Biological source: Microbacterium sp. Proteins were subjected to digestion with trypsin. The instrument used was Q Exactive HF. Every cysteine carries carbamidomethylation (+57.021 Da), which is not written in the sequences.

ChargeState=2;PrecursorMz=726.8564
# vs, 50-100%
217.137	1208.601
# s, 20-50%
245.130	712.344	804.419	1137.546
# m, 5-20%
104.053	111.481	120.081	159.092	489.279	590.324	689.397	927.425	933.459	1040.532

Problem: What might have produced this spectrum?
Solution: MIAGFEDVTGGSIR
Conf.: good

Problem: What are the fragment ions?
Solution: a2 at 217.137 | y12 at 1208.601 | y8 at 804.419 | b2 at 245.130 | y11 at 1137.546 | y6 at 590.324 | y9 at 933.459 | F immonium at 120.081 | y7 at 689.397 | M immonium at 104.053 | y5 at 489.279

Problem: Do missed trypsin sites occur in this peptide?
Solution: No, none.

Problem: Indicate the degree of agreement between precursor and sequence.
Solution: The mass error is -6.6 ppm, as the calculated m/z is 726.8612.